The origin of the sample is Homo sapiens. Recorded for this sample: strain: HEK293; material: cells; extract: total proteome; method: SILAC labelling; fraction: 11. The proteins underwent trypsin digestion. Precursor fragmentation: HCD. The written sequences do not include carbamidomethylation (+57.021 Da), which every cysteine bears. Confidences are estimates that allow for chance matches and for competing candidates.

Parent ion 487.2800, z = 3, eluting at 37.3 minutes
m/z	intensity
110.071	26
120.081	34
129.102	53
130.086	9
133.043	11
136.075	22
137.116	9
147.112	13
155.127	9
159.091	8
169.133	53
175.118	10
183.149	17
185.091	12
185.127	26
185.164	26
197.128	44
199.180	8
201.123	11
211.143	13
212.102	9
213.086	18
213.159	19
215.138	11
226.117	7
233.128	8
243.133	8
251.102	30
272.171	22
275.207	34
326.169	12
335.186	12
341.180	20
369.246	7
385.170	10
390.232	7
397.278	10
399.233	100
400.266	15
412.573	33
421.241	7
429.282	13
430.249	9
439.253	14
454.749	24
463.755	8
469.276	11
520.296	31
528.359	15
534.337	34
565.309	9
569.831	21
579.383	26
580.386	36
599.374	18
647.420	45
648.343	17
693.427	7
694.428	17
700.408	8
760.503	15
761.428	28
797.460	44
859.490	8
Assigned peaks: 399.233 (y7 2+), 129.102 (y1-H2O), 797.460 (y7), 197.128 (a2), 412.573 (y11 3+), 520.296 (y9 2+), 454.749 (y8-H2O 2+), 569.831 (y10 2+), 341.180 (internal-DKP), 400.266 (y3), 528.359 (y4), 439.253 (internal-PVLE), 147.112 (y1), 130.086 (y1-NH3), 463.755 (y8 2+), 700.408 (y6), 390.232 (y7-H2O 2+), 421.241 (b4)
Ranked matches:
1) (pyro)-QLPVLEPGDKPRK [confident, 99%]
Mods: cyclisation to pyroglutamate on the N-terminus
Error: -0.9 ppm
Share of listed intensity explained: 37%
Backbone bonds with an ion: 9 of 12
Protein match: Rab9 effector protein with kelch motifs (RABEPK, Q7Z6M1)
Residues: 3-15
Residues whose order the peaks leave open: Q1-L2, G8-D9, P11-R12